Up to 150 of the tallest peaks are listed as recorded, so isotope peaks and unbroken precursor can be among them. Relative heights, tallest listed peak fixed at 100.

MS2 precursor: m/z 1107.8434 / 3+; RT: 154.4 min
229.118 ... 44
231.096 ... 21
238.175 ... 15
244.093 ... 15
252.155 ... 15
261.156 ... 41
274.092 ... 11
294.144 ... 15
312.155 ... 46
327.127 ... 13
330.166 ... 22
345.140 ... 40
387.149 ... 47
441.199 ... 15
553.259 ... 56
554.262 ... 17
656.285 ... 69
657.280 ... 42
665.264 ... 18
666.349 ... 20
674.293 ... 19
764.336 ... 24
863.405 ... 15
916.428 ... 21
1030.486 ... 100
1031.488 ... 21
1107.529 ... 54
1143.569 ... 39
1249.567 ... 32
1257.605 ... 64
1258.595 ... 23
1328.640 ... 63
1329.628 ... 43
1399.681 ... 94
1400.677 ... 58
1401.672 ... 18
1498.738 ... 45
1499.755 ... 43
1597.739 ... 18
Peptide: EVTENTPSSDPHDWEVVAANLNSYLYENK
Match confidence: 90%
Next best: none close
Modified residues: none
Chemical formula: C145H213N37O53
Share of listed intensity explained: 76%
Backbone bonds with an ion: 13 of 28
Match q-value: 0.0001
Observed mass: 3320.508 Da
Assignments:
ion	m/z
y2	261.16
y4	553.26
y5	666.35
y7	916.43
y8	1030.49
y9	1143.57
y10	1257.61
y11	1328.64
y12	1399.68
y13	1498.74
b2	229.12
b3	330.17
b6	674.29
b3-18	312.16
b4-18	441.20
b6-18	656.29
TE internal	231.10
EN internal	244.09
TEN-18 internal	327.13
TEN internal	345.14
PSSD internal	387.15
PHDWE internal	665.26
PHDWEV internal	764.34
y4 M+1	554.26
y8 M+1	1031.49
y12 M+1	1400.68
y12 M+2	1401.67

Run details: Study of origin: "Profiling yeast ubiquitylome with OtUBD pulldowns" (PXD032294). Origin (species): Saccharomyces cerevisiae. Recorded for this sample: material: whole cell lysate, affinity pulldown eluate; medium: YPD; time: mid-exponential phase. Proteolytic enzyme: trypsin. Note that the instrument was Q Exactive.